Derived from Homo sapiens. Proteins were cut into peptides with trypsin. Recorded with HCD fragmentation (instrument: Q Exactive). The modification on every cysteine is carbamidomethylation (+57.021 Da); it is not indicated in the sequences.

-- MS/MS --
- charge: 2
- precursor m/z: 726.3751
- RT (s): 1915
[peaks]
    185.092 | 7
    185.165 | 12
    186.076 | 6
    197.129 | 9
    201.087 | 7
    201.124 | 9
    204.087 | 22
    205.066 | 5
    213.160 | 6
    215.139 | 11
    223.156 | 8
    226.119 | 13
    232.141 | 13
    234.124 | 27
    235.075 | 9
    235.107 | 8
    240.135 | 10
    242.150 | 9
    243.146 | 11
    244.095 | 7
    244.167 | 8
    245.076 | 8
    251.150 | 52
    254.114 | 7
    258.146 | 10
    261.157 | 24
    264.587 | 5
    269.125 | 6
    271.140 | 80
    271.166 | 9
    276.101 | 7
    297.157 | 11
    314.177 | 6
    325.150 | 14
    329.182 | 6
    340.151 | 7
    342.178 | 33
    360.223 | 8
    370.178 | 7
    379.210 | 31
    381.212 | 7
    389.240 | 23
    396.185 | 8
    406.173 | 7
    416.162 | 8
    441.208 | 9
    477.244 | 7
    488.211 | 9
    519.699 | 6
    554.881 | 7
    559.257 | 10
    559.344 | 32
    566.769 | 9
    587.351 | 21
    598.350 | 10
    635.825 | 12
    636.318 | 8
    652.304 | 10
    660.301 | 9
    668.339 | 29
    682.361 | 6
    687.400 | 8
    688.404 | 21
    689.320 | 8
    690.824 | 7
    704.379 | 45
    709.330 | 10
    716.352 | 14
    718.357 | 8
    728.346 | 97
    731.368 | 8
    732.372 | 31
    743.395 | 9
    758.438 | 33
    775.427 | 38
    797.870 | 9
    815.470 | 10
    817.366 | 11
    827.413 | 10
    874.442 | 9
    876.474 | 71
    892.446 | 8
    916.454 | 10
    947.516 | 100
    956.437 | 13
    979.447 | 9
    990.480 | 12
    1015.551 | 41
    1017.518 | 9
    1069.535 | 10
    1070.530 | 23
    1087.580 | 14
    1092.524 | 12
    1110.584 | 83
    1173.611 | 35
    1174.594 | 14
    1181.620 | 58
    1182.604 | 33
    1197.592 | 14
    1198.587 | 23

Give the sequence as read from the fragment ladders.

Precursor (2+) at m/z 726.3751: neutral mass 1450.736 Da.

y ions, from the C-terminus, starting at water plus a proton (19.018):
y2 261.157: +242.139 = possibly E + L/I, or K + N (order not shown)
y3 360.223: +99.066 = V
y(n) 587.351: +227.128 = possibly A + R, or L/I + N, or Q + V (order not shown)
y(n) 688.404: +101.053 = T
y(n) 775.427: +87.023 = S
y(n) 876.474: +101.047 = T
y(n) 947.516: +71.042 = A
y(n) 1110.584: +163.068 = Y
y(n) 1181.620: +71.036 = A
Subtracting the last y ion from MH+: 270.12 = an unassigned stretch

b ladder, starting at 1.007 for a proton, read from the N-terminus:
b(n) 271.140: +270.133 = possibly N + R (order not shown)
b(n) 342.178: +71.038 = A
b(n) 979.447: +637.269 = an unassigned stretch
b(n) 1092.524: +113.077 = L/I
Step from the final b ion to the whole peptide (MH+ - H2O): 341.21 = an unassigned stretch

Joining the ladders at b 979.447 and y 587.351: 114.05 = possibly N, or G + G

The steps fix [270.133]AYATST[114.05]LV[242.139], where a mass stands for residues that they leave open. Mass does not tell L from I, so L stands for either.

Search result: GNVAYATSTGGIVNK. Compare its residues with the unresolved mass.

270.133 Da is GNV, whose residues add up to 270.133.
114.05 Da is GG, whose residues add up to 114.043.
242.139 Da is NK, whose residues add up to 242.138.
Whole peptide: calculated 1450.742 Da, measured 1450.736.

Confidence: 98%
Marked peaks:
  243.146 a3
  254.114 b3-17
  261.157 y2
  271.140 b3
  325.150 b4-17
  329.182 int TGGI
  342.178 b4
  360.223 y3
  379.210 y8-18(2+)
  488.211 b5-17
  559.257 b6-17
  587.351 y6
  660.301 b7-17
  688.404 y7
  775.427 y8
  876.474 y9
  947.516 y10
  979.447 b11
  1092.524 b12
  1110.584 y11
  1173.611 b13-18
  1174.594 b13-17
  1181.620 y12
Probable second peptide in the scan: AGM(ox)SAEQAQGLLEK (2+), giving b3 276.101, y3 389.240, y5 559.344, y6 687.400, y7 758.438